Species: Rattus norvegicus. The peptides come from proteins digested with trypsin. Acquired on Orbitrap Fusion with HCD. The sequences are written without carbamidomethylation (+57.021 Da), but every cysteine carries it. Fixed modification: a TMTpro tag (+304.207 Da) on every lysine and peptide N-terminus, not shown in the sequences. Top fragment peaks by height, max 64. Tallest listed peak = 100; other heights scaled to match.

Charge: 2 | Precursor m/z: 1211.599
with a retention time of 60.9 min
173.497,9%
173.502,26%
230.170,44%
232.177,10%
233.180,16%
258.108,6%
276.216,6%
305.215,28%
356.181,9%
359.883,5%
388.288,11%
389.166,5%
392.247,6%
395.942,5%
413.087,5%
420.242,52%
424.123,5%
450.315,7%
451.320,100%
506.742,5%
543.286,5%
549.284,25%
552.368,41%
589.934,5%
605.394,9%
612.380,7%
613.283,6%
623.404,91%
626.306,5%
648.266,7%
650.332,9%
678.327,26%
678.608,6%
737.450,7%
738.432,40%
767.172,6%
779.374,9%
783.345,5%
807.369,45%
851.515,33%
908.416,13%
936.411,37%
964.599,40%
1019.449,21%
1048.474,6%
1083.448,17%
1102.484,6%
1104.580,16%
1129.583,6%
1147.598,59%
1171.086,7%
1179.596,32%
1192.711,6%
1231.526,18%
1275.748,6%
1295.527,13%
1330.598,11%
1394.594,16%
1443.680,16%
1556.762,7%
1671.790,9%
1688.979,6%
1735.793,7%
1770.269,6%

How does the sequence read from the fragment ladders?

The precursor's neutral mass is 2421.183 Da, given m/z 1211.599 and charge 2+.

The y ions, taken from the C-terminus, build up from water plus a proton (19.018):
y1 451.320: +432.302 = K(+304.21)
y2 552.368: +101.048 = T
y3 623.404: +71.036 = A
y4 738.432: +115.028 = D
y5 851.515: +113.083 = L/I
y6 964.599: +113.084 = L/I
y8 1192.711: +228.112 = maybe D + L/I, or E + V, or M + P; order not shown
Step from the final y ion to the whole peptide (MH+): 1229.48 = a gap (residues unknown)

Starting from a proton (1.007), the b series reads from the N-terminus:
b1 420.242: +419.235 = D with the terminal +304.21
b2 549.284: +129.042 = E
b3 678.327: +129.043 = E
b4 807.369: +129.042 = E
b5 936.411: +129.042 = E
b6 1083.448: +147.037 = M(+15.99)

Between the cleavages of b 1083.448 and y 1192.711, by the precursor mass: 147.04 = M(+15.99)

Putting the steps together: DEEEEM[Oxidation]M[Oxidation]<228.112>LLDATK. This is not a full sequence. Any L could be I.

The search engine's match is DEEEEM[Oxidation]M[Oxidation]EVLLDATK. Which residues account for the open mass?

228.112: EV, 228.111 by calculation
Peptide mass: 2421.179 Da (calculated).

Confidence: high, 99%
Fragment assignments:
- cleaved tag, 305.215
- a1+, 392.247
- b1+, 420.242
- internal EM[Oxidation]M[Oxidation], 424.123
- y1+, 451.320
- b2+, 549.284
- y2+, 552.368
- y3-H2O+, 605.394
- y3+, 623.404
- a3+, 650.332
- b3+, 678.327
- y4+, 738.432
- a4+, 779.374
- b4+, 807.369
- y5+, 851.515
- a5+, 908.416
- b5+, 936.411
- y6+, 964.599
- b6-CH4SO+, 1019.449
- b6+, 1083.448
- p-CH4SO++, 1179.596
- y8+, 1192.711
- y9-CH4SO+, 1275.748
- b8-CH4SO+, 1295.527
- b9-CH4SO+, 1394.594
- b12-CH4SO+, 1735.793